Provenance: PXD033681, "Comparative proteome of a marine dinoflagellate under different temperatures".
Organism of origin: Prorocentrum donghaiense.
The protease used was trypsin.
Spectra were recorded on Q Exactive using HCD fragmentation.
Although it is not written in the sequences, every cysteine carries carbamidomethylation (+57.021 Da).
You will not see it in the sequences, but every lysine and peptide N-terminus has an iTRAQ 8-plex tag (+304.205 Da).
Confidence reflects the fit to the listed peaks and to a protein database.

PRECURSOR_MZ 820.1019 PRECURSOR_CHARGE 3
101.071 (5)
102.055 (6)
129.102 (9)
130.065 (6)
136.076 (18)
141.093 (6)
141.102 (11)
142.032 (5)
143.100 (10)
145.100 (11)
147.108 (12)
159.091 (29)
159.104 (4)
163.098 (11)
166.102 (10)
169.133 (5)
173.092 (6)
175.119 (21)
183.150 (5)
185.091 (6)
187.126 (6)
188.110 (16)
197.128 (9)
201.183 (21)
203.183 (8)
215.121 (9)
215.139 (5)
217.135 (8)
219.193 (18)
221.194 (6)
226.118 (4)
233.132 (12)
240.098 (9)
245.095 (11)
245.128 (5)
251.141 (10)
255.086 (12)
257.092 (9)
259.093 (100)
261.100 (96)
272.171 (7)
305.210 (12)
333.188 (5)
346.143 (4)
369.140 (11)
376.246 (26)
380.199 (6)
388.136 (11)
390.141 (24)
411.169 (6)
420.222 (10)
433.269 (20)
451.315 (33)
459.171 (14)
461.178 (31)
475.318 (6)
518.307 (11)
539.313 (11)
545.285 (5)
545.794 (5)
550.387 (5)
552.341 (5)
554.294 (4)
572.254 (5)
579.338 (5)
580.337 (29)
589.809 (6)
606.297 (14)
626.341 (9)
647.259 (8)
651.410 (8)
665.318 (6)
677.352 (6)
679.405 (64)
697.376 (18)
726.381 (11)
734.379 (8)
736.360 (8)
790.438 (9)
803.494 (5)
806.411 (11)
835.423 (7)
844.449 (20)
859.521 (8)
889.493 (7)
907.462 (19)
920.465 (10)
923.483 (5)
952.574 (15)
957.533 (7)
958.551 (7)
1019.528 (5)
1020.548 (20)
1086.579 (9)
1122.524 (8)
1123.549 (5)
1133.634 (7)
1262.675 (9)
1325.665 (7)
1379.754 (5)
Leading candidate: QFVPM[+15.9949]TTAEIITSLWSGTR, probability 0.99
Chemical formula: C103[13C]7H176N27[15N]O33S; Theoretical neutral mass: 2457.2881 Da; Matched intensity: 25%; Bonds covered: 13 of 18; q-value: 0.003; Neutral mass: 2457.284 Da; Residues whose order the peaks leave open: P4-M5, T6-A8, S13-L14, G17-T18
Fragment annotation: 175.12: y1+, 333.19: y3+, 420.22: y4+, 606.30: y5+, 806.41: y7+, 907.46: y8+, 1020.55: y9+, 1133.63: y10+, 1262.68: y11+, 433.27: b1+, 580.34: b2+, 679.41: b3+, 923.48: b5+, 1325.67: b9+, 552.34: a2+, 651.41: a3+, 346.14: PM[+15.9949]T internal, 101.07: Imm-Q, 102.06: Imm-E, 159.09: Imm-W, 305.21: cleaved tag